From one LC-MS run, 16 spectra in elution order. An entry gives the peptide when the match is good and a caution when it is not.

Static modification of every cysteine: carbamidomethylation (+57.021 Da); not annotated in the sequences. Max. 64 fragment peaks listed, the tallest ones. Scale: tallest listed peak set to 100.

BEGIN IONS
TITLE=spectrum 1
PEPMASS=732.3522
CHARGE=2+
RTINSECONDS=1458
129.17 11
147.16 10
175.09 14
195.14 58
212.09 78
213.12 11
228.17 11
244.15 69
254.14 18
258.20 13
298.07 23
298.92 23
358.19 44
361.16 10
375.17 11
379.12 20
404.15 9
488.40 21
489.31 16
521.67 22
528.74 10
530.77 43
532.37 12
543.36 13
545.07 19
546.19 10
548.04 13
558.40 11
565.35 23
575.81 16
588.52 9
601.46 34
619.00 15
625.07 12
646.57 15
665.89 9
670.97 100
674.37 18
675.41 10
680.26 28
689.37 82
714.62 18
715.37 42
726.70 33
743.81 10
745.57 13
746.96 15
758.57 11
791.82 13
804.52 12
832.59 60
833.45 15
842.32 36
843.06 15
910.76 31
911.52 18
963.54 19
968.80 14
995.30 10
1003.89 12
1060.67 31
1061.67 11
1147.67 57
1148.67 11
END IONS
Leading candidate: not identified

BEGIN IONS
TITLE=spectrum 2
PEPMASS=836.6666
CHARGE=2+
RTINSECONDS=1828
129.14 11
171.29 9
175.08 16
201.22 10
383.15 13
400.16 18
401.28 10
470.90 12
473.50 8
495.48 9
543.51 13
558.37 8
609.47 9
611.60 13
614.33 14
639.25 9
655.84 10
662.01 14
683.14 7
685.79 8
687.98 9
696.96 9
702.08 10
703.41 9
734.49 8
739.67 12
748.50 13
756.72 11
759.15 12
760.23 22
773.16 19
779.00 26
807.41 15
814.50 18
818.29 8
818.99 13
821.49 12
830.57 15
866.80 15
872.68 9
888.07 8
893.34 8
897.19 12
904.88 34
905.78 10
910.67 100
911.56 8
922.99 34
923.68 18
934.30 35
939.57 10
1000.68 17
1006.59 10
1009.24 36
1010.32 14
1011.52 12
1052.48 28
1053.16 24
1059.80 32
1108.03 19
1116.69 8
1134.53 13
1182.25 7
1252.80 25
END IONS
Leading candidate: none found

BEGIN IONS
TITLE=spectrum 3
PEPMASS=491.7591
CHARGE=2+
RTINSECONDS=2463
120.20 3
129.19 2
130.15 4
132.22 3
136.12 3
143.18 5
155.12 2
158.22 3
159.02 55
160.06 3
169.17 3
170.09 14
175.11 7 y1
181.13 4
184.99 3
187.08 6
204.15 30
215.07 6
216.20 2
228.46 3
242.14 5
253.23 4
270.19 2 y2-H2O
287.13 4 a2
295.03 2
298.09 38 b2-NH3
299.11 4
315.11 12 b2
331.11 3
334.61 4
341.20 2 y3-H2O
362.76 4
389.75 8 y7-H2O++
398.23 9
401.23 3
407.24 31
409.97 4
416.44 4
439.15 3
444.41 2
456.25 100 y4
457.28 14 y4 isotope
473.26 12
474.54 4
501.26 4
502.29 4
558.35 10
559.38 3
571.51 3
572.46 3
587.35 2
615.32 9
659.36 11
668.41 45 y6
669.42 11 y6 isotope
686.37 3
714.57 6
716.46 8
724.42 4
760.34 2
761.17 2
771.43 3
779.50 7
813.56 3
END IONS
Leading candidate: WQPDPAIR (prob. 90%)

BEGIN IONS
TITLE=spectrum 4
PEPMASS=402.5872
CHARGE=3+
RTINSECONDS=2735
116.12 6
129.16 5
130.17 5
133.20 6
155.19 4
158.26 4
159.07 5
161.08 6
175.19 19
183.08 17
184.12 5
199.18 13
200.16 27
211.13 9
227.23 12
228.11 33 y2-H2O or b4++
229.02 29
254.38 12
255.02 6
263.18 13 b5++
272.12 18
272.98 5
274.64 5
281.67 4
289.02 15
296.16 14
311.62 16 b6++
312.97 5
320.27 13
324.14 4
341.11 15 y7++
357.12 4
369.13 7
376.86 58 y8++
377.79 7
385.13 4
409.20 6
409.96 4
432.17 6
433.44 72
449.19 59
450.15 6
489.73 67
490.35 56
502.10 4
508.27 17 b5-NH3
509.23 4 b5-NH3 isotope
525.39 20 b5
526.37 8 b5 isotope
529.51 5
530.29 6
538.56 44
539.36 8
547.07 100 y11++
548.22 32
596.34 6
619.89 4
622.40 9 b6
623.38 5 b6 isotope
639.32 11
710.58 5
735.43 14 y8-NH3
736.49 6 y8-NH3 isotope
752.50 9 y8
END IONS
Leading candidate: LRLAAPPVAARA (prob. 50%)

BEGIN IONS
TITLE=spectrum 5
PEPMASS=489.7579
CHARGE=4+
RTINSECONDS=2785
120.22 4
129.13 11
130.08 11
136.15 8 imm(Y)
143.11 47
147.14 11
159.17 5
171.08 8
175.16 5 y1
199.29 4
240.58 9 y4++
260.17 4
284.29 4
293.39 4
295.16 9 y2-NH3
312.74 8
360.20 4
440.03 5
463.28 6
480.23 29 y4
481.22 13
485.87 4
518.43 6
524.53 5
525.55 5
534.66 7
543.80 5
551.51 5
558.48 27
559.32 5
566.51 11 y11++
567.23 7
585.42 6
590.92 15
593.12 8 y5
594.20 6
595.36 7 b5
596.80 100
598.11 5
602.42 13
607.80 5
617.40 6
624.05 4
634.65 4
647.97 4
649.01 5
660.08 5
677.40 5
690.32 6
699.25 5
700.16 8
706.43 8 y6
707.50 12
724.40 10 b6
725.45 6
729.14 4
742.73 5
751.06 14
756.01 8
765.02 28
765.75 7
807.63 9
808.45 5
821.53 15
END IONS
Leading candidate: SRGMYETPGGTILLPAHR (prob. 85%)

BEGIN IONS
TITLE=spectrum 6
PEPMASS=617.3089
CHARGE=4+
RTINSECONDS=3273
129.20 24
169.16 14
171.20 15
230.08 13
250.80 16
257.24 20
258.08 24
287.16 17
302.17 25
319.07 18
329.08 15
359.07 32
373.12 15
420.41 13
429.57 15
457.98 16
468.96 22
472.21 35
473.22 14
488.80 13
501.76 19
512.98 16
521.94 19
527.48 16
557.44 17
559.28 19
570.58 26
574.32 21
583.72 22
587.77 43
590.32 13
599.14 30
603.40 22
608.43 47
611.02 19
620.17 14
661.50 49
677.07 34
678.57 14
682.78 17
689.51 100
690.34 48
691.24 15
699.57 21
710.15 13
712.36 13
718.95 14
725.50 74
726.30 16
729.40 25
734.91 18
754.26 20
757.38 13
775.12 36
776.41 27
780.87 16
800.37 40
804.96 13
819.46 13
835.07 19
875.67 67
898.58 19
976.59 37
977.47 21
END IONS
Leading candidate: not identified

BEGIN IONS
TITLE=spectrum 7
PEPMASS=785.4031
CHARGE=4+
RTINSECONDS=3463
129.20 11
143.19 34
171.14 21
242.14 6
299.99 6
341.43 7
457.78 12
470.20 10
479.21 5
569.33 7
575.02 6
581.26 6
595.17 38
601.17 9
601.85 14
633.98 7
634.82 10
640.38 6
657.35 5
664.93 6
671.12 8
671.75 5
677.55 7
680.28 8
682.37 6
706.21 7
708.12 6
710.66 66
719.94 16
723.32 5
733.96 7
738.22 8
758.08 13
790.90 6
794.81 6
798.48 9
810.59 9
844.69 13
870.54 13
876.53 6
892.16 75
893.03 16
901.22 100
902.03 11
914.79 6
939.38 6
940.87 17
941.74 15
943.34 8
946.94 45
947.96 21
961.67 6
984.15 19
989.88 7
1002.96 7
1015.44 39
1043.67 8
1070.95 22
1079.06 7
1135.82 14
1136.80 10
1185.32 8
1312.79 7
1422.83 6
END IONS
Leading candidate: unassigned

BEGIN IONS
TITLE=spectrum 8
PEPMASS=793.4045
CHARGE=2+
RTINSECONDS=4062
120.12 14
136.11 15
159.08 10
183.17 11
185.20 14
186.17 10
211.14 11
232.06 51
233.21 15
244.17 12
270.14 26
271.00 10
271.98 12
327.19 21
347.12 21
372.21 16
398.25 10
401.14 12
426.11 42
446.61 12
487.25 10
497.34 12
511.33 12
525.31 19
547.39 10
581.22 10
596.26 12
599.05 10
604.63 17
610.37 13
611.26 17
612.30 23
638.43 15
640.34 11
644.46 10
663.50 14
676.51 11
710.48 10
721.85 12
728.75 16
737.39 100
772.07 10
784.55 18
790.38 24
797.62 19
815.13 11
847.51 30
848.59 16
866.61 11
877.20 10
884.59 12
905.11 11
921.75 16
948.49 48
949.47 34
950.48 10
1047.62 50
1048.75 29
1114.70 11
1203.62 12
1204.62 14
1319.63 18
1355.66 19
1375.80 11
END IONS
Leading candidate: no reliable match

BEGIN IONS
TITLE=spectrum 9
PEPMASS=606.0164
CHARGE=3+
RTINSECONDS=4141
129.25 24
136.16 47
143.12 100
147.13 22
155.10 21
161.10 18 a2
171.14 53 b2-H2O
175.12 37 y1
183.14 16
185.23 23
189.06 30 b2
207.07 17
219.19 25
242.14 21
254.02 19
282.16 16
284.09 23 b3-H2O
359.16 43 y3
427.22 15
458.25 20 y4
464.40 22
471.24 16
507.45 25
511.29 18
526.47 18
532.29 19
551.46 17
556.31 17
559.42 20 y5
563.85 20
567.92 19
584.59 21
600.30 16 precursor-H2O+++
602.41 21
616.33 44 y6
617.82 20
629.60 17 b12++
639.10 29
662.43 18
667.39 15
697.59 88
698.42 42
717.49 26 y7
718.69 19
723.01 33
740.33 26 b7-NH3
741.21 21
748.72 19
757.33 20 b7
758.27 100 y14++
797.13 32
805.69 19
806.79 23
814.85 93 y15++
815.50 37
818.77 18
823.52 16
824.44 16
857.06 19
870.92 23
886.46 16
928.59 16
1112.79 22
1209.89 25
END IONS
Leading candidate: STLADRLIQTTGTVALR (prob. 99%)

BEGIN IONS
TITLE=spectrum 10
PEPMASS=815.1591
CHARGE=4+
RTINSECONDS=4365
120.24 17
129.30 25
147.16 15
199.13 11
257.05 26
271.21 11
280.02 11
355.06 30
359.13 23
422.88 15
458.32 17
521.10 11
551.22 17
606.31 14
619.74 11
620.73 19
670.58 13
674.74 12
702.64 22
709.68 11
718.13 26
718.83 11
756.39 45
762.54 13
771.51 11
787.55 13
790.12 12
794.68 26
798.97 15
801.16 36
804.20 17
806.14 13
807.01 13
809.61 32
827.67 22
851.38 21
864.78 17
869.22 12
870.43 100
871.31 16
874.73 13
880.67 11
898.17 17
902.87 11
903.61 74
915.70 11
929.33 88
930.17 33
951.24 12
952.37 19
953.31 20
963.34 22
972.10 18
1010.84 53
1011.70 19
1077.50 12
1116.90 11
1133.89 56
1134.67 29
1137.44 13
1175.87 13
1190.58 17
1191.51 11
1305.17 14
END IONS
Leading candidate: unassigned

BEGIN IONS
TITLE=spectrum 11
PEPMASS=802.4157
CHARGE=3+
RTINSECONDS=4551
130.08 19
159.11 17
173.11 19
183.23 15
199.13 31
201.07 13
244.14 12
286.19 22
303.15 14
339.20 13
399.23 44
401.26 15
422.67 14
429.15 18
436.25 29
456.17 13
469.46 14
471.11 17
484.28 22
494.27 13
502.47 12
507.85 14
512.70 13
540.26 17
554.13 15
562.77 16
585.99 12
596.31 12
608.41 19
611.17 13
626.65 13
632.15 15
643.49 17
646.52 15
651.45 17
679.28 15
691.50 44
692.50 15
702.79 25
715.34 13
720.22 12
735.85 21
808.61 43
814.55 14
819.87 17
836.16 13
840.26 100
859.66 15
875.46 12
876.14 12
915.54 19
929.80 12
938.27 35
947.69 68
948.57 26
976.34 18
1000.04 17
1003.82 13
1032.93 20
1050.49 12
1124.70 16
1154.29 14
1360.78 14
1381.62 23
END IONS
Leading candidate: unassigned

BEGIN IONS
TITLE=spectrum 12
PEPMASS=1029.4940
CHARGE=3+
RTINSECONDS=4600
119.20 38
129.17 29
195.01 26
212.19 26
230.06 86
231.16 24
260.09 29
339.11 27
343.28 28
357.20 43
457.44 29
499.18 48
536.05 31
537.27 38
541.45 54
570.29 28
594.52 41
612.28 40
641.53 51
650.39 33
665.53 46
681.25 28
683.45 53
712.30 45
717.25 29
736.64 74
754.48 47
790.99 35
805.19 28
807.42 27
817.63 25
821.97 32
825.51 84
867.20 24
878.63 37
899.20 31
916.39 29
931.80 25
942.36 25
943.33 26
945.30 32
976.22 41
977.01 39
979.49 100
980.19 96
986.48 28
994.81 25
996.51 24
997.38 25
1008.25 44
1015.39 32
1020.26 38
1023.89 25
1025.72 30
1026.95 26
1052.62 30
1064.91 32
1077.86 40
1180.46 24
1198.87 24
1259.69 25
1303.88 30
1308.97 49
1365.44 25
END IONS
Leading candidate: unknown

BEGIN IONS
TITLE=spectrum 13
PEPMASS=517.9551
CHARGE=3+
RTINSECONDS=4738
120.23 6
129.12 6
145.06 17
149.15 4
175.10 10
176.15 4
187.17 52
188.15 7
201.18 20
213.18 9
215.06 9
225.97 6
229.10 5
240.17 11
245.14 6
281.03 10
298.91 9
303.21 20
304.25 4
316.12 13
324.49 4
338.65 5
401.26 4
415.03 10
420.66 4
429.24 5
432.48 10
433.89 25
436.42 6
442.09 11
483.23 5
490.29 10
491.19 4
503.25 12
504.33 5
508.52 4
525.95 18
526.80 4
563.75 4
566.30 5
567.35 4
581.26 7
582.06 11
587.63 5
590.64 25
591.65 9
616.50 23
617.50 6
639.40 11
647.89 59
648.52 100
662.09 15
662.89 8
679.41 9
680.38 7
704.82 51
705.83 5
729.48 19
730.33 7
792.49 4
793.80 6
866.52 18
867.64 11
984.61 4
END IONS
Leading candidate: not identified

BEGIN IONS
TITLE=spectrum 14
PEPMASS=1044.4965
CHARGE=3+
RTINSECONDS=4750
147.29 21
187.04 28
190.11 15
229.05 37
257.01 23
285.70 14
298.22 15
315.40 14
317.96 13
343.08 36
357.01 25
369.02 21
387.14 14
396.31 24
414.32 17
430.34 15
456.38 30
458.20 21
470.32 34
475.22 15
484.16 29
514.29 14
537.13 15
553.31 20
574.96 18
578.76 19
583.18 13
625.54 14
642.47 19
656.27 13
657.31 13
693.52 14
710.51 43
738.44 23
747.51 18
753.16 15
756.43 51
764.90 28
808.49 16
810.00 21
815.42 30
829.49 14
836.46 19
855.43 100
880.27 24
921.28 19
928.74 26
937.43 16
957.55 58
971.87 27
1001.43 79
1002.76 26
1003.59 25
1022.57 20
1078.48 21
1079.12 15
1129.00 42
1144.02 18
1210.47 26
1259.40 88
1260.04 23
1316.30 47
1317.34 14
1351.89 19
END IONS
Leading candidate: unknown

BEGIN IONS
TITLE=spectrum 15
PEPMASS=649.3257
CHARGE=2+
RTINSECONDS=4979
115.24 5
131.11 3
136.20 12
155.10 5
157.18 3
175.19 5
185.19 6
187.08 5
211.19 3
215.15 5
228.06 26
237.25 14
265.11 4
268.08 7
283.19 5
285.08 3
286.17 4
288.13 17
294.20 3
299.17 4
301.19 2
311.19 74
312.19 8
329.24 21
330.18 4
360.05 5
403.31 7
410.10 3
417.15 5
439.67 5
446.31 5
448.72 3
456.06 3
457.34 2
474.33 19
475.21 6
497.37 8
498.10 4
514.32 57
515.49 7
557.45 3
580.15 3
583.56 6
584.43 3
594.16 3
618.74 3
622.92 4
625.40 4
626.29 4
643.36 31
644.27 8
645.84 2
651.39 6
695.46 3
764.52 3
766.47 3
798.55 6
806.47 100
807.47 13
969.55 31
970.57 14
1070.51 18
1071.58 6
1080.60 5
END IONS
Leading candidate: not identified

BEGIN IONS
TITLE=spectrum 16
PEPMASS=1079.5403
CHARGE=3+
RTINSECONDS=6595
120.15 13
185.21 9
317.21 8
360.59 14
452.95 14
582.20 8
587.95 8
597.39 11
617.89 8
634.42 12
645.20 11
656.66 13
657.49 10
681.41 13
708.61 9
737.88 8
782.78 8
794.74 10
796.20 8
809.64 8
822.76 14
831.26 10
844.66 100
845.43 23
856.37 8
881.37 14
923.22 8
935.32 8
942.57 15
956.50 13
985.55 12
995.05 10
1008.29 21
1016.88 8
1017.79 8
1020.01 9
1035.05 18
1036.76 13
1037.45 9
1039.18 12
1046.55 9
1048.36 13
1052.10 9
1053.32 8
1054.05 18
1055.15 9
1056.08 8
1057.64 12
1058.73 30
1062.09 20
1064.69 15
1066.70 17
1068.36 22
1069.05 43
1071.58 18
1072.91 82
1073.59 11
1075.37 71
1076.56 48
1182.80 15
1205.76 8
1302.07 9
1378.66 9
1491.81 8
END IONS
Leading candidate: no confident match

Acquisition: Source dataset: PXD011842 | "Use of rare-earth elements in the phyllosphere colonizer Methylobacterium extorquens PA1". organism=Methylorubrum extorquens PA1. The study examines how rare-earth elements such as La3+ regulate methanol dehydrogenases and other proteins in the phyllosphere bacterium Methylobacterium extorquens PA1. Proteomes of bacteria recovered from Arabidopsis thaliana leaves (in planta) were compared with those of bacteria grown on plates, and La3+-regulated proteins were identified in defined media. Recorded for this sample: strain: PA1; material: bacterial cells. Protein digestion was performed with trypsin. Run on Orbitrap Fusion, fragmented with HCD. MS2 resolution: low (0.5 m/z tolerance).